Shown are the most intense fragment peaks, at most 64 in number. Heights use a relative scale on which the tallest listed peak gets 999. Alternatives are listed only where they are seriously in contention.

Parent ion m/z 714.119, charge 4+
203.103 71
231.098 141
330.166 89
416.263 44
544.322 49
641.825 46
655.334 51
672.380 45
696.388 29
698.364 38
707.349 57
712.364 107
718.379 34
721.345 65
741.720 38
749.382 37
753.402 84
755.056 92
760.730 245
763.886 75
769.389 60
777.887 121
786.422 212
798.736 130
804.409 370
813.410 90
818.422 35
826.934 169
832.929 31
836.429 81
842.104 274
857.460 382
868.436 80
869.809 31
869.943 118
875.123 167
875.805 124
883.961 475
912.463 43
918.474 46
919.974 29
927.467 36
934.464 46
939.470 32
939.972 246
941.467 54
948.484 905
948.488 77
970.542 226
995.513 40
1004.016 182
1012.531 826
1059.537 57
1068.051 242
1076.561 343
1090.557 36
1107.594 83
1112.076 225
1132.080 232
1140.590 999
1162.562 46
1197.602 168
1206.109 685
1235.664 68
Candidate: TEVLMGAQKENFNRQHLANQQALGR
How sure: confident
Modified residues: none
Theoretical neutral mass: 2852.4464 Da
Explained intensity: 82%
Protein: Laminin subunit beta-2 (Lamb2, Q61292)
Taxon: Mus musculus
Ions assigned: 203.10 is a(2); 231.10 is b(2); 330.17 is b(3); 416.26 is y(4); 544.32 is y(5); 672.38 is y(6); 696.39 is y(12)^2+; 741.72 is y(19)^3+; 753.40 is y(13)^2+; 760.73 is y(20)^3+; 769.39 is y(7)-NH3; 786.42 is y(7); 804.41 is y(21)^3+; 813.41 is b(21)^3+; 818.42 is y(14)-NH3^2+; 826.93 is y(14)^2+; 842.10 is y(22)^3+; 857.46 is y(8); 875.12 is y(23)^3+; 883.96 is y(15)^2+; 939.47 is y(16)-H2O^2+; 939.97 is y(16)-NH3^2+; 948.48 is y(16)^2+; 970.54 is y(9); 1004.02 is y(17)-NH3^2+; 1012.53 is y(17)^2+; 1068.05 is y(18)-NH3^2+; 1076.56 is y(18)^2+; 1107.59 is y(10); 1112.08 is y(19)^2+; 1132.08 is y(20)-NH3^2+; 1140.59 is y(20)^2+; 1197.60 is y(21)-NH3^2+; 1206.11 is y(21)^2+; 1235.66 is y(11)

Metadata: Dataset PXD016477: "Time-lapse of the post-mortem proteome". The material is from Mus musculus. Dentaries cleaned, crushed, HCl-demineralised; pellet resuspended in ammonium bicarbonate/DTT/urea, trypsin digested; nano-LC C18 120 min gradient on Q Exactive, DDA top-10, label-free spectral counting. The peptides come from proteins digested with trypsin. The data come from Q Exactive.